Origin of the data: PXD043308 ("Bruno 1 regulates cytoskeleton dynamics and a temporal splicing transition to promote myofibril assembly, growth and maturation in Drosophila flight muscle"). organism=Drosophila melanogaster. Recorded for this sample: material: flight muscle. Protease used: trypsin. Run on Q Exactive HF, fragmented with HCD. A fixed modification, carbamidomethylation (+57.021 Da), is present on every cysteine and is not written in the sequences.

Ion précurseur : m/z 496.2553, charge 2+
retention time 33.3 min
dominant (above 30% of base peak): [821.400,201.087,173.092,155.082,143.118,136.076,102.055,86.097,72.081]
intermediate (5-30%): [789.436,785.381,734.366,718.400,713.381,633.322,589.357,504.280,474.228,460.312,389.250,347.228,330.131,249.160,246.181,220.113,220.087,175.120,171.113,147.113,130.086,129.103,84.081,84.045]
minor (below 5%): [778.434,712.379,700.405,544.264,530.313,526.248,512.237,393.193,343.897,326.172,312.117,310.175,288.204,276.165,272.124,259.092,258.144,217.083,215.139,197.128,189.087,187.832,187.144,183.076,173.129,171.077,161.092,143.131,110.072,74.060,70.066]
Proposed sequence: AVSTEDITR
Estimated confidence: 0.99
Calculated mass: 990.4982 Da | Share of listed intensity explained: 44% | Backbone bonds with an ion: 7 of 8 | Observed mass: 990.496 Da | Residues the ladder does not order: A1-V2
Ion assignments: 72.081 -> Imm-V | 74.060 -> Imm-T | 84.045 -> Imm-E-H2O | 86.097 -> Imm-L/I | 102.055 -> Imm-E | 143.118 -> a2 | 171.113 -> b2 | 175.120 -> y1 | 258.144 -> b3 | 276.165 -> y2 | 389.250 -> y3 | 504.280 -> y4 | 633.322 -> y5 | 734.366 -> y6 | 821.400 -> y7